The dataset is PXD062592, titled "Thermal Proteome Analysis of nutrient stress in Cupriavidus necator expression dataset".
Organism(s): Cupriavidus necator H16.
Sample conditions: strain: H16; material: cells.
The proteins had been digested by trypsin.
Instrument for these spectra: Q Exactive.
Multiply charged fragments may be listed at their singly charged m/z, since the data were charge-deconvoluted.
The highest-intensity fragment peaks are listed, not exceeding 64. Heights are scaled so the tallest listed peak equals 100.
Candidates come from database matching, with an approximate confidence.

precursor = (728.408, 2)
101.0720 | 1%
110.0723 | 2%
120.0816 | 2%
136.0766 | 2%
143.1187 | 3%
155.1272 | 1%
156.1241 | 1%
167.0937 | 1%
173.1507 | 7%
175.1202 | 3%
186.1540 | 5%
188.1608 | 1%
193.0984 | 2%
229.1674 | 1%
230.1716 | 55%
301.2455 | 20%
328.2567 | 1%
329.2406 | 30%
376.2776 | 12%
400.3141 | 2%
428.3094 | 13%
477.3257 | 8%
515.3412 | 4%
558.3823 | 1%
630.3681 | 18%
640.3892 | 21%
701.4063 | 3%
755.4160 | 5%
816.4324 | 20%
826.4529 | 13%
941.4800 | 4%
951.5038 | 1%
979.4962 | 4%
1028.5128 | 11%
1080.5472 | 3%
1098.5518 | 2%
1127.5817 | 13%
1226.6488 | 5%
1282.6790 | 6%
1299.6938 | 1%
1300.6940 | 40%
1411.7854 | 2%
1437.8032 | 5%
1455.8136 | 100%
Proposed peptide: (tmt)-VVSDADYTK(tmt)
Certainty: firm
Modifications: a TMT 6/10/11-plex tag on the N-terminus and a TMT 6/10/11-plex tag on K9
Calculated monoisotopic mass: 1454.8023 Da
Matched intensity: 80%
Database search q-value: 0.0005
Protein: Cytochrome c oxidase subunit 2 (ctaC, Q0KES8)
Residues: 256-264
Observed mass: 1454.801 Da
Interpreted peaks: {"precursor+": 1455.81, "whole tag": 230.17, "b1+": 329.24, "y3+": 640.39, "a1+": 301.25, "b6+": 816.43, "b4+": 630.37, "y8+": 1127.58, "y5+": 826.45, "b2+": 428.31, "y1+": 376.28, "y7+": 1028.51, "y2+": 477.33, "y4+": 755.42, "b7+": 979.50, "b3+": 515.34, "y6+": 941.48, "b5+": 701.41, "b8+": 1080.55, "a2+": 400.31, "imm. Y": 136.08, "a7+": 951.50}